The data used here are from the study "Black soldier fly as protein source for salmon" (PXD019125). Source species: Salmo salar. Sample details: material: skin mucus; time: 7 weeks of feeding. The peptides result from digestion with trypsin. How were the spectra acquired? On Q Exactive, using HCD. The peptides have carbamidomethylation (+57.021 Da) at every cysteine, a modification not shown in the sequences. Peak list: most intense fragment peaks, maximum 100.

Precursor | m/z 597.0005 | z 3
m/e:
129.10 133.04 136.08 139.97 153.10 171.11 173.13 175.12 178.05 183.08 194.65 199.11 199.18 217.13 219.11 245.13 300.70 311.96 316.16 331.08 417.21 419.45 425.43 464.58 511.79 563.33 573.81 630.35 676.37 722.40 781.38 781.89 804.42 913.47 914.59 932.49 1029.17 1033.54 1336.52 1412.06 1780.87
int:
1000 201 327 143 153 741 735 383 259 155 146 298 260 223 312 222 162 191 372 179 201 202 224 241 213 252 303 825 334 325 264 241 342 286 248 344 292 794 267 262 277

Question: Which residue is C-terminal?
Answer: Arginine [R].

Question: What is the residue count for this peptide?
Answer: 15 residues in total.

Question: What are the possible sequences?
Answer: TPFAIIITQQHQVHR (prob. 99%)

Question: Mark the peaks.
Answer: 175.12 y1 +R; 676.37 y5; 804.42 y6 +Q; 932.49 y7 +Q; 1033.54 y8 +T; 573.81 y9²⁺ +I; 630.35 y10²⁺ +I; 722.40 y12²⁺ +AI; 199.11 b2 +TP; 417.21 b4 +FA; 171.11 a2; 316.16 int PFA

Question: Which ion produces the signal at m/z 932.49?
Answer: The ion observed at m/z 932.49 is y7. It represents the last 7 residues (QQHQVHR), charge 1+.